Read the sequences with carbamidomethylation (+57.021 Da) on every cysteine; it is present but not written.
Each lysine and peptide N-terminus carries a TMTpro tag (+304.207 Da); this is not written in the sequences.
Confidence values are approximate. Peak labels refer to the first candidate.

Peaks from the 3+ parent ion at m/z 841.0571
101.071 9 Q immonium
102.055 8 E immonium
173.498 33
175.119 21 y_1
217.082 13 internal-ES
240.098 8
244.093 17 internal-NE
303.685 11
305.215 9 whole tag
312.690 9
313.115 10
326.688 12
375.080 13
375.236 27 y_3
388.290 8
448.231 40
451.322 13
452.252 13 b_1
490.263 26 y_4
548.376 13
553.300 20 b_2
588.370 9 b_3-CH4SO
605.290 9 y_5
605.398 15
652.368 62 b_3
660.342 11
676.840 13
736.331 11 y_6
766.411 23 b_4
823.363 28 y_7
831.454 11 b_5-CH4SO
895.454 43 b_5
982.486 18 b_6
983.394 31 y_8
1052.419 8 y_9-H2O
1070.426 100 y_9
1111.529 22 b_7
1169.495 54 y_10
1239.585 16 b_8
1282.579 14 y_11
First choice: M[+15.9949]TVNESEQLVSCSMDDTVR [99%]
Chemical formula: C94[13C]7H170N26[15N]2O40S3 | Mass error: +1.1 ppm | Bonds covered: 17 of 18 | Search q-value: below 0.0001 | Species: Mus musculus | Precursor neutral mass: 2520.149 Da | Order not fixed by the main ion series: T17-V18

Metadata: Species of origin: Mus musculus. Digestion protease: trypsin. Precursors were fragmented using HCD; instrument: Orbitrap Fusion.